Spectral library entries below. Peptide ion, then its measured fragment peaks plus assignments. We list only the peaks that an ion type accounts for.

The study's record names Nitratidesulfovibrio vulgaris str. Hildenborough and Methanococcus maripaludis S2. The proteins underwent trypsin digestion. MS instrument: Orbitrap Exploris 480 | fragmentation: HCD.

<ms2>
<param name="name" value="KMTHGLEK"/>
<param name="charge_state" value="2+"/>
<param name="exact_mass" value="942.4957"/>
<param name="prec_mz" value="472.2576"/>
<peak_mz>101.108 102.056 110.072 129.103 130.087 147.113 215.122 258.145 260.145 276.157 408.211 446.264 463.745 583.322 668.364 684.371 797.399 815.414</peak_mz>
<rel_int>41 46 138 999 149 258 48 104 48 71 65 189 372 162 76 483 214 520</rel_int>
<label>"a1" "immonium E" "immonium H" "y1-H2O" "y1-NH3" "y1" "y4-NH3++" "y2-H2O" "b2" "y2" "y7++" "y4" "precursor-NH3++" "y5" "b6" "y6" "b7" "y7"</label>
</ms2>
Est. probability: 0.99

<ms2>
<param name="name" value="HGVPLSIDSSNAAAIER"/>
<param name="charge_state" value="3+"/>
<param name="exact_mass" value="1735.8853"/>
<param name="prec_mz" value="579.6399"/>
<peak_mz>110.072 158.093 173.129 175.072 175.120 195.089 201.124 202.082 203.067 229.120 276.145 294.157 296.167 304.162 316.151 343.704 391.210 410.223 417.248 453.739 488.286 504.295 526.288 559.322 573.317 589.796 591.328 630.360 686.405 704.413 727.380 744.403 814.408 819.439 831.435 888.457 901.445 918.468 975.492 993.506 1015.483 1016.472 1033.495</peak_mz>
<rel_int>458 51 94 72 254 185 81 62 71 141 132 547 61 140 146 114 87 77 219 45 602 466 97 999 664 162 778 556 118 202 107 535 124 282 334 106 133 344 108 70 64 176 439</rel_int>
<label>"immonium H" "y1-NH3" "internal LS-CO" "internal SS" "y1" "b2" "internal LS" "internal SN" "internal DS" "internal ID" "b3-H2O" "b3" "b6++" "y2" "internal SID" "b7-H2O++" "b4" "b8++" "y3" "b9++" "y4" "b5" "internal PLSID" "y5" "b6-H2O" "b12++" "b6" "y6" "b7-H2O" "b7" "y7-NH3" "y7" "y8-NH3" "b8" "y8" "b9-H2O" "y9-NH3" "y9" "b10-H2O" "b10" "y10-H2O" "y10-NH3" "y10"</label>
</ms2>
Est. probability: 0.99

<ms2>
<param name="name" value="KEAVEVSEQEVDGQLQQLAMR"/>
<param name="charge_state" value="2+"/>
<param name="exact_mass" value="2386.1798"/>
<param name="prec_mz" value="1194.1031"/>
<peak_mz>175.120 240.135 258.146 300.157 306.160 329.182 377.198 399.226 400.260 428.252 490.283 529.300 539.284 557.295 618.341 628.371 638.351 656.364 743.395 746.401 854.432 859.485 872.439 987.537 1000.497 1044.566 1129.545 1159.595 1185.099 1185.595 1228.612 1258.663 1343.636 1387.705 1498.746 1515.767 1528.708 1641.811 1644.809 1731.853 1830.917 1959.938</peak_mz>
<rel_int>289 133 129 97 186 128 369 74 121 320 244 67 121 422 285 185 59 669 209 308 76 274 297 121 178 999 227 593 274 807 225 390 419 304 61 248 69 59 150 467 153 96</rel_int>
<label>"y1" "b2-H2O" "b2" "internal EAV" "y2" "b3" "y3" "internal AVEV" "a4" "b4" "y4" "a5" "b5-H2O" "b5" "y5" "a6" "b6-H2O" "b6" "b7" "y6" "b8-H2O" "y7" "b8" "y8" "b9" "y9" "b10" "y10" "precursor-H2O++" "precursor-NH3++" "b11" "y11" "b12" "y12" "y13-NH3" "y13" "b14" "b15" "y14" "y15" "y16" "y17"</label>
</ms2>
Est. probability: 0.99